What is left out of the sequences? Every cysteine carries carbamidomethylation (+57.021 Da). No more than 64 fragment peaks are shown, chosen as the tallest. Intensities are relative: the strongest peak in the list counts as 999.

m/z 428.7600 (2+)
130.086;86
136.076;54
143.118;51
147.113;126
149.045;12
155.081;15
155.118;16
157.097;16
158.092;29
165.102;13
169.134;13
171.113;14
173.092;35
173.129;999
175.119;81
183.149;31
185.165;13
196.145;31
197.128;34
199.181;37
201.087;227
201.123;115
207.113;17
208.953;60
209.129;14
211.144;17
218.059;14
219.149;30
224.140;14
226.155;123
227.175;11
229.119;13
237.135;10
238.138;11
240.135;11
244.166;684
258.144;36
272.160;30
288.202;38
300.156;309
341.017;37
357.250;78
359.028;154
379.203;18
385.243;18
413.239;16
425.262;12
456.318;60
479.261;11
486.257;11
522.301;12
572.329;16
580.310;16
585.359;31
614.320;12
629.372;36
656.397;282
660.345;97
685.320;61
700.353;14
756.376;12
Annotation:
mz,ion
147.113,y_1
244.166,y_2
357.250,y_3
456.318,y_4
585.359,y_5
656.397,y_6
201.123,b_2
272.160,b_3
130.086,y_1-NH3
226.155,y_2-H2O
173.129,a_2
143.118,VA-CO internal
171.113,VA internal
173.092,AE-CO internal
183.149,LP-CO internal
201.087,AE internal
211.144,LP internal
229.119,EV internal
300.156,VAE internal
413.239,AEVL internal
Leading candidate: TVAEVLPK
Probability correct: 99%
PTMs: none
Calculated monoisotopic mass: 855.5066 Da
Share of listed intensity explained: 74%
Order not fixed by the main ion series: T1-V2

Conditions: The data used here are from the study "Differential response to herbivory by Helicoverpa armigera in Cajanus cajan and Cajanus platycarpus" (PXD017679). Source species: Cajanus cajan. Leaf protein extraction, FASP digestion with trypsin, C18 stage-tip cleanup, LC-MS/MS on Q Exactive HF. Recorded for this sample: material: leaf. Enzyme used for proteolysis: trypsin. Instrument | Q Exactive HF.